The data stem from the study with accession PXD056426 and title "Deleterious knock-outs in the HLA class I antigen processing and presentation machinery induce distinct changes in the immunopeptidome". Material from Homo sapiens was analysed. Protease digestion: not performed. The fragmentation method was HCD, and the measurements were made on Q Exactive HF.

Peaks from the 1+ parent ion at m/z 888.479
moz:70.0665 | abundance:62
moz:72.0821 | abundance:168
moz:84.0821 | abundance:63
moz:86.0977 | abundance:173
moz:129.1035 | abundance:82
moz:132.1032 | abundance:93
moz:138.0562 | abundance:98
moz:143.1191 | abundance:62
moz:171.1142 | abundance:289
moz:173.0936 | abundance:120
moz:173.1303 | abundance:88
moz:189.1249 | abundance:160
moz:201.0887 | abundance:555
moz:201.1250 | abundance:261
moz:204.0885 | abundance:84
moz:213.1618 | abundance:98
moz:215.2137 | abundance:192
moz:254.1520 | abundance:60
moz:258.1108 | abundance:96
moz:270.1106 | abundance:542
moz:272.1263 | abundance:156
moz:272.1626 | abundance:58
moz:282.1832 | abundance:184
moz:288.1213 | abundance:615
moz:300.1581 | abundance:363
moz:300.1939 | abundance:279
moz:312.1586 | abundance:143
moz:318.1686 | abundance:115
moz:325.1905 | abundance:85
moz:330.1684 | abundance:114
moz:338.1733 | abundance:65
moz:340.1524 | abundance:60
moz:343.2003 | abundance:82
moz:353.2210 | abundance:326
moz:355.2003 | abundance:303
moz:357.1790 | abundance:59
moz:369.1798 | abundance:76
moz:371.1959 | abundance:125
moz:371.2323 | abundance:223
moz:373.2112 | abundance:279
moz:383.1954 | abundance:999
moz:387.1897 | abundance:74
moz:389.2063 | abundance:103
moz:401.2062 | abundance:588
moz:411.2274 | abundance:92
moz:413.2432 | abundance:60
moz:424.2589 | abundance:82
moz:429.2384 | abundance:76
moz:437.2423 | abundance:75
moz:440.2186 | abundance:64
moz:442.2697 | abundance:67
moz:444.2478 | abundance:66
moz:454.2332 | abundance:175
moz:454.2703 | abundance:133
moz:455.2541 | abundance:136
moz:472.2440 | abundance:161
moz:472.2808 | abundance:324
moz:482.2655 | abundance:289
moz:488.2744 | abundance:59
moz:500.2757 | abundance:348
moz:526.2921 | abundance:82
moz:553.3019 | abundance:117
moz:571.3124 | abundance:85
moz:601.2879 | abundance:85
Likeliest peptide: AESLVAEGL
Confidence in the match: high, 99%
Modified residues: none; Molecular formula: C38H65N9O15; Calculated mass: 887.4600 Da; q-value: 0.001; Protein match: Staphylococcal nuclease domain-containing protein 1 (SND1, Q7KZF4); Location: 124-132; Organism: Homo sapiens; Measured neutral mass: 887.472 Da; Residues the ladder does not order: A1-E2
Peak identities:
- 72.0821: Imm-V
- 86.0977: Imm-L/I
- 132.1032: y(1)
- 171.1142: y(2)-H2O
- 173.0936: a(2)
- 173.1303: internal-SL-CO
- 189.1249: y(2)
- 201.0887: b(2)
- 201.1250: internal-SL
- 213.1618: internal-LV
- 258.1108: internal-AEG
- 282.1832: internal-SLV-H2O
- 288.1213: b(3)
- 300.1581: y(3)-H2O
- 300.1939: internal-SLV
- 312.1586: internal-ESL-H2O
- 318.1686: y(3)
- 330.1684: internal-ESL
- 357.1790: internal-VAEG
- 371.1959: y(4)-H2O
- 371.2323: internal-SLVA
- 373.2112: a(4)
- 383.1954: b(4)-H2O
- 389.2063: y(4)
- 401.2062: b(4)
- 413.2432: internal-LVAE
- 429.2384: internal-ESLV
- 472.2808: a(5)
- 482.2655: b(5)-H2O
- 488.2744: y(5)
- 500.2757: b(5)
- 553.3019: b(6)-H2O
- 571.3124: b(6)